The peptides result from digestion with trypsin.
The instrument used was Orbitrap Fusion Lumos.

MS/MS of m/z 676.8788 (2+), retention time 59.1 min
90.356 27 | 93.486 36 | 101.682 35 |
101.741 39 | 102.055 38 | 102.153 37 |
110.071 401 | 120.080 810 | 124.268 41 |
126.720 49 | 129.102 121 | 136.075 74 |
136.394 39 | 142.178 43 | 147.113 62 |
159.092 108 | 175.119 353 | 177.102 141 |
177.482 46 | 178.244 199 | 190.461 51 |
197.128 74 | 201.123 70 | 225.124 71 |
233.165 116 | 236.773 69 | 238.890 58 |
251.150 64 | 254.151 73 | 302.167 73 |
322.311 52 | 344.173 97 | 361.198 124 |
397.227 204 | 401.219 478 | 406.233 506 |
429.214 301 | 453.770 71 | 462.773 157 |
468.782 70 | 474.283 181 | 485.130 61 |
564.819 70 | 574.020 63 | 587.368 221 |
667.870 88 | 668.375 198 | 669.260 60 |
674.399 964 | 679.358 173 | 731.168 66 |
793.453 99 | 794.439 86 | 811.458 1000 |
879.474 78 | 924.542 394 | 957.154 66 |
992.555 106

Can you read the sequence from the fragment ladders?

A neutral mass of 1351.743 Da follows from the precursor at m/z 676.8788 with charge 2+.

y ladder, starting at 19.018 for water plus a proton, read from the C-terminus:
y1 175.119: +156.101 = R
y2 361.198: +186.079 = W
y3 474.283: +113.085 = L/I
y4 587.368: +113.085 = L/I
y5 674.399: +87.031 = S
y6 811.458: +137.059 = H
y7 924.542: +113.084 = L/I
From: last y ion; to: whole peptide (MH+); difference: 428.21 = a gap, not read here

From the N-terminus, the b series, with one proton (1.007) as its origin:
b? 225.124: +224.117 = a gap, not read here
b? 429.214: +204.090 = a gap consistent with F + G
b? 679.358: +250.144 = a gap consistent with H + L/I
b? 879.474: +200.116 = a gap consistent with L/I + S, or T + V
b? 992.555: +113.081 = L/I
The last b ion falls 342.18 short of MH+ minus water, which corresponds to a gap consistent with R + W

Reading, N- to C-terminus: <gap 224.117><gap 204.090>LHSLLWR (unresolved stretches are given as masses). Each L may be isoleucine.

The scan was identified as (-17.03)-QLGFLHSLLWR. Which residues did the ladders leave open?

(-17.03)-QL weighs 224.116, for the gap of 224.117.
GF weighs 204.090, for the gap of 204.090.
Whole peptide: calculated 1351.740 Da, measured 1351.743.

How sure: 99%
Peak labels: 110.071: immonium H; 120.080: immonium F; 159.092: immonium W; 175.119: y1; 197.128: a2; 201.123: int(SL); 225.124: b2; 251.150: int(LH); 254.151: a3; 344.173: y2-NH3; 361.198: y2; 397.227: y6-H2O(2+); 401.219: a4; 406.233: y6(2+); 429.214: b4; 453.770: y7-H2O(2+); 462.773: y7(2+); 474.283: y3; 564.819: y9(2+); 587.368: y4; 667.870: p-H2O(2+); 674.399: y5; 679.358: b6; 793.453: y6-H2O; 794.439: y6-NH3; 811.458: y6; 879.474: b8; 924.542: y7; 992.555: b9